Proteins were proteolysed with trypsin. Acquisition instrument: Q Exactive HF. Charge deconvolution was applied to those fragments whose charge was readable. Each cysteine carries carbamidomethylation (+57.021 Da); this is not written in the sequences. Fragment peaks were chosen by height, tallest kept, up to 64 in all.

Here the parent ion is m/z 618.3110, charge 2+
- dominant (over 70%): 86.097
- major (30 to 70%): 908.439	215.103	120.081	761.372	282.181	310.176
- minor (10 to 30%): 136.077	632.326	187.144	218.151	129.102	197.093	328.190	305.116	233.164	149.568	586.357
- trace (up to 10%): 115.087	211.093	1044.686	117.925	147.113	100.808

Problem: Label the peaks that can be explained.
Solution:
147.11,y1 +K
218.15,y2 +A
632.33,y6
761.37,y7 +E
908.44,y8 +F
215.10,b2 +[Acetyl]-AT
328.19,b3 +I
129.10,y1-H2O
197.09,b2-H2O
310.18,b3-H2O
86.10,imm. L/I
120.08,imm. F

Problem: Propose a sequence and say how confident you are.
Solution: [Acetyl]-ATIFEADEVAK (confidence 99%)

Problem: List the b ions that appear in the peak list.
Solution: b2 and b3.

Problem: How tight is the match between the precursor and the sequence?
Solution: The theoretical m/z is 618.3113, which gives an error of -0.6 ppm.

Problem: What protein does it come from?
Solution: L-lactate dehydrogenase (cytochrome) (BJF96_g4842, A0A2J8FT97), residues 2 to 12.